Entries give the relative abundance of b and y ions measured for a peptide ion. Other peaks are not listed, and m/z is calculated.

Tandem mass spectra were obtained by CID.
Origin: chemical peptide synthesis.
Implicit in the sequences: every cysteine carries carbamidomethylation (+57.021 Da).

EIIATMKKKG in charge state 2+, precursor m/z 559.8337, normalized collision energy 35
204.134,118 y2
243.134,157 b2
332.229,118 y3
346.710,59 y6++
356.218,98 b3
382.228,78 y7++
394.223,39 b7++
427.255,78 b4
438.770,490 y8++
458.270,98 b8++
460.324,118 y4
495.312,215 y9++
522.318,999 b9++
528.303,548 b5
591.365,137 y5
659.343,59 b6
692.412,313 y6
763.449,490 y7
787.438,59 b7
876.534,392 y8
915.533,274 b8
989.618,20 y9

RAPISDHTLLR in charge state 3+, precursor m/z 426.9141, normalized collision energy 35
175.119,51 y1
228.146,34 b2
288.203,34 y2
320.200,203 y5++
320.674,68 b6++
377.714,34 y6++
389.204,254 b7++
401.287,186 y3
421.230,999 y7++
438.282,68 b4
439.728,119 b8++
496.270,34 b9++
502.335,372 y4
525.314,68 b5
526.298,85 y9++
552.812,34 b10++
561.817,34 y10++
639.394,51 y5
640.341,406 b6

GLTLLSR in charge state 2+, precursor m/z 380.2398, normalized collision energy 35
171.113,260 b2
175.119,80 y1
244.663,10 y4++
262.151,290 y2
272.160,260 b3
295.187,350 y5++
351.729,60 y6++
375.235,360 y3
385.245,60 b4
488.319,310 y4
498.329,280 b5
585.361,80 b6
589.367,999 y5

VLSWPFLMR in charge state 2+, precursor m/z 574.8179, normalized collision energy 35
213.160,160 b2
300.192,60 b3
306.159,20 y2
332.186,20 y5++
419.243,10 y3
425.226,40 y6++
468.742,290 y7++
486.271,110 b4
525.284,20 y8++
566.312,999 y4
663.365,739 y5
843.476,10 b7
849.444,130 y6
936.476,729 y7
974.517,10 b8
1049.560,10 y8

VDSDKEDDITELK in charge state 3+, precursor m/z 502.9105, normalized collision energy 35
215.103,250 b2
260.197,100 y2
302.135,40 b3
389.239,20 y3
395.167,20 b7++
417.162,10 b4
452.680,40 b8++
481.737,70 y8++
490.287,330 y4
545.257,30 b5
603.371,130 y5
624.267,30 b11++
646.814,999 y11++
674.299,10 b6
680.809,10 b12++
704.328,480 y12++
718.398,70 y6
789.326,180 b7
833.425,10 y7
904.353,140 b8
1017.437,20 b9

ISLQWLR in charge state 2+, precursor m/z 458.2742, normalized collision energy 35
175.119,140 y1
201.123,330 b2
288.203,180 y2
301.674,20 y4++
314.207,50 b3
358.216,509 y5++
401.732,50 y6++
442.266,170 b4
474.282,659 y3
602.341,719 y4
628.345,70 b5
715.425,999 y5
741.429,90 b6
802.457,549 y6

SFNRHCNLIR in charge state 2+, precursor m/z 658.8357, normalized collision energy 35
235.108,33 b2
288.203,67 y2
401.287,67 y3
406.713,67 y6++
458.696,400 b7++
484.764,100 y7++
505.252,400 b4
515.330,999 y4
541.785,100 y8++
571.780,433 b9++
615.320,200 y9++
642.311,566 b5
675.361,300 y5
802.341,67 b6
812.420,999 y6
916.384,133 b7
1029.468,166 b8
1142.552,833 b9

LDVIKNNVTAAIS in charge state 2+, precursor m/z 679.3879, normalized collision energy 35
219.134,30 y2
290.171,20 y3
328.187,40 b3
361.208,10 y4
441.271,60 b4
462.256,50 y5
534.806,110 b10++
561.324,60 y6
565.332,20 y11++
569.366,40 b5
570.325,999 b11++
622.846,10 y12++
626.867,440 b12++
789.410,10 y8
797.452,30 b7
896.520,150 b8
917.505,50 y9
997.568,60 b9
1030.589,20 y10
1068.605,90 b10
1139.642,260 b11